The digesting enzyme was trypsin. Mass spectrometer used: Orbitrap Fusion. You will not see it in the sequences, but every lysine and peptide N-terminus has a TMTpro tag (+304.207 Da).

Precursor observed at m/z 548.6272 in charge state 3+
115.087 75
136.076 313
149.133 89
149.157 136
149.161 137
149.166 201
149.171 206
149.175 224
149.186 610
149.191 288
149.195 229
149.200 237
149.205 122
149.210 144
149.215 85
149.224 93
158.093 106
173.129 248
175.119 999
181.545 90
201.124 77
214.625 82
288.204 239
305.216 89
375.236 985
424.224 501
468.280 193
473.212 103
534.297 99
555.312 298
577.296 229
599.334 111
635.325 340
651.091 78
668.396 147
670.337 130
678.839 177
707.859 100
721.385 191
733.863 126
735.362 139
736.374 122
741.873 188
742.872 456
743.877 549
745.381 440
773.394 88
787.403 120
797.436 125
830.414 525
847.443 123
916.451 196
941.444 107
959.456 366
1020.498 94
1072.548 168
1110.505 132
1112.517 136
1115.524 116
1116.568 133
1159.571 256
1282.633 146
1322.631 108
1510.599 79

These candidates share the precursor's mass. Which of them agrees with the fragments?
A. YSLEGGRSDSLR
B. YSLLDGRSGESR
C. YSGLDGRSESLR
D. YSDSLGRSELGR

A, that is, YSLEGGRSDSLR.

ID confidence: secure, 99%
Identified fragments: 175.12: y1; 375.24: y3; 830.41: y8-NH3; 424.22: y8^2+; 959.46: y9-NH3; 635.33: b9^2+; 136.08: immonium Y; 555.31: b2; 1159.57: y11-NH3; 173.13: SL-CO internal; 288.20: y2; 577.30: y5; 468.28: b1; 678.84: b10^2+; 1072.55: y10-NH3; 668.40: b3; 797.44: b4; 847.44: y8; 158.09: y1-NH3; 534.30: b7^2+; 305.22: tag ion; 773.39: y7-NH3; 201.12: SL internal